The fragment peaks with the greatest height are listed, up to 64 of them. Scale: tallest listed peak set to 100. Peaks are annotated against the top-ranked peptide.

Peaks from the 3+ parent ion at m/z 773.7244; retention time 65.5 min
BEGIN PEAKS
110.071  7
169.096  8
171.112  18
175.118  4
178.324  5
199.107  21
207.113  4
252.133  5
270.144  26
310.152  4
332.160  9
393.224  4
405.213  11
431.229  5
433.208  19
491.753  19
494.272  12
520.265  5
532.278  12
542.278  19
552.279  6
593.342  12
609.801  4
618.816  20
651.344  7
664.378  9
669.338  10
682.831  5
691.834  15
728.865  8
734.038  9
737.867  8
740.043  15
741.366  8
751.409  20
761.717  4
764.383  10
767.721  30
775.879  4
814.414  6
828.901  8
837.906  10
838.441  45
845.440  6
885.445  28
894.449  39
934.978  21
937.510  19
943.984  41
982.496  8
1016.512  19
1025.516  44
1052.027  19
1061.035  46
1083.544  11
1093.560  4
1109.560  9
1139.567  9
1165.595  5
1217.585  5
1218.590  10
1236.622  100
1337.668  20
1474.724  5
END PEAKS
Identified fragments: y1 +R 175.118 | y3 +FA 393.224 | y4 +T 494.272 | y5 +V 593.342 | y6 +A 664.378 | y7 +S 751.409 | y8 +S 838.441 | y9 +V 937.510 | y11 +SD 1139.567 | y12 +P 1236.622 | y12²⁺ 618.816 | y13 +T 1337.668 | y13²⁺ 669.338 | y14 +H 1474.724 | y14²⁺ 737.867 | y16²⁺ +EA 837.906 | y17²⁺ +L 894.449 | y18²⁺ +V 943.984 | y19²⁺ +Y 1025.516 | y20²⁺ +A 1061.035 | y21²⁺ +P 1109.560 | y21³⁺ 740.043 | b2 +TP 199.107 | b3 +A 270.144 | b4 +Y 433.208 | b5 +V 532.278 | b8 +LEA 845.440 | b9 +H 982.496 | b9²⁺ 491.753 | b10 +T 1083.544 | b10²⁺ 542.278 | b13²⁺ +PSD 691.834 | b14²⁺ +V 741.366 | y14-H2O²⁺ 728.865 | y15-H2O²⁺ 764.383 | y16-H2O²⁺ 828.901 | y17-H2O²⁺ 885.445 | y18-H2O²⁺ 934.978 | y19-H2O²⁺ 1016.512 | y20-H2O²⁺ 1052.027 | b3-H2O 252.133 | b13-H2O²⁺ 682.831 | b15-H2O²⁺ 775.879 | a2 171.112 | a4 405.213 | precursor-H2O³⁺ 767.721 | internal PA 169.096 | internal AHT 310.152 | internal PAY 332.160 | internal PAYV 431.229 | H immonium 110.071
Top candidate: TPAYVLEAHTPSDVSSAVTFAR
Estimated confidence: 99%
PTMs: none
Elemental formula: C103H159N27O34
Calculated monoisotopic mass: 2318.1543 Da
Error: -1.3 ppm
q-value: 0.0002
Protein: BY PROTMAP: gi|472586718|gb|EMS24237.1| FAD linked oxidase [Rhodosporidium toruloides NP11] gi|647398131|emb|CDR41758.1| RHTO0S06e05688g1_1 [Rhodosporidium toruloides] (FGENESH: predicted gene_3.410, A0A0K3CB30)
Location: 108-129
Protein's organism: Rhodotorula toruloides
Precursor neutral mass: 2318.151 Da

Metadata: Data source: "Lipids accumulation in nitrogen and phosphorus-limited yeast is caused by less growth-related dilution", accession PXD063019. Organisms in this study: Yarrowia lipolytica and Rhodotorula toruloides. Experimental condition: strain: IFO0880; material: cells; method: label-free data-dependent acquisition, Orbitrap Fusion Lumos. For digestion, trypsin was used. These are HCD spectra.